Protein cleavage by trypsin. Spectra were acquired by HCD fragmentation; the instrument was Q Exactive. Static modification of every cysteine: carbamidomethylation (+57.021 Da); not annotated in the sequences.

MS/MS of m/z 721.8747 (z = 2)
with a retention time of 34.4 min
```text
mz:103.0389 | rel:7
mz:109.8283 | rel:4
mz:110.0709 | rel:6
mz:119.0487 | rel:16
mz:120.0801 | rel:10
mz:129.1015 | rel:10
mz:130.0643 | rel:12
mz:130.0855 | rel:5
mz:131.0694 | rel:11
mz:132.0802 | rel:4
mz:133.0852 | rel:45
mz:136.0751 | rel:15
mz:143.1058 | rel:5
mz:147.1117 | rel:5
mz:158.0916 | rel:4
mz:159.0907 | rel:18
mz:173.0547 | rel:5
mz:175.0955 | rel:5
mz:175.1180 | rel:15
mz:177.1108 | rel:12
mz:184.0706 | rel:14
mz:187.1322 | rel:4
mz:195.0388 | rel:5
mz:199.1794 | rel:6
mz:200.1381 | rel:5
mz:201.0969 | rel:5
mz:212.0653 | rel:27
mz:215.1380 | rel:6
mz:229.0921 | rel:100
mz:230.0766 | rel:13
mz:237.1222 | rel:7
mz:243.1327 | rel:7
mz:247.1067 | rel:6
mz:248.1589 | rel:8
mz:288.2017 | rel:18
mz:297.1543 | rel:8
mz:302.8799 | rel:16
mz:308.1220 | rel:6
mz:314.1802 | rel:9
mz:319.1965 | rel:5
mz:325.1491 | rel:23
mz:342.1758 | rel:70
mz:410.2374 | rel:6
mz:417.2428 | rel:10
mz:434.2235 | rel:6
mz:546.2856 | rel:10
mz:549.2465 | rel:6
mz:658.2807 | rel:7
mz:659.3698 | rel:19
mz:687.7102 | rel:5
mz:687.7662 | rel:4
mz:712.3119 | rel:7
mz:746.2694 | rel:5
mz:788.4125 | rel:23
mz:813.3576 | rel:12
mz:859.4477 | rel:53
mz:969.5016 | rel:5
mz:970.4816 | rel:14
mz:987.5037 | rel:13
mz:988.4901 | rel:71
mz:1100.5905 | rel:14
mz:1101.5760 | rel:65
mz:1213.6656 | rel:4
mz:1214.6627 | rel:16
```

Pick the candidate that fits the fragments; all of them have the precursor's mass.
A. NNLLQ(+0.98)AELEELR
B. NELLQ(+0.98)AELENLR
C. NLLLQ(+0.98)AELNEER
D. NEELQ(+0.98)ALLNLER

Which one? A, NNLLQ(+0.98)AELEELR. A count of matched b and y ions gives 12 for A, 2 for B, 1 for C and 2 for D.

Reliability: 0.95
Marked peaks:
175.1180 → y(1)
288.2017 → y(2)
417.2428 → y(3)
546.2856 → y(4)
659.3698 → y(5)
788.4125 → y(6)
859.4477 → y(7)
988.4901 → y(8)
1101.5760 → y(9)
1214.6627 → y(10)
229.0921 → b(2)
342.1758 → b(3)
158.0916 → y(1)-NH3
970.4816 → y(8)-H2O
212.0653 → b(2)-NH3
325.1491 → b(3)-NH3
201.0969 → a(2)
314.1802 → a(3)
215.1380 → internal LQ(+0.98)-CO
243.1327 → internal LQ(+0.98)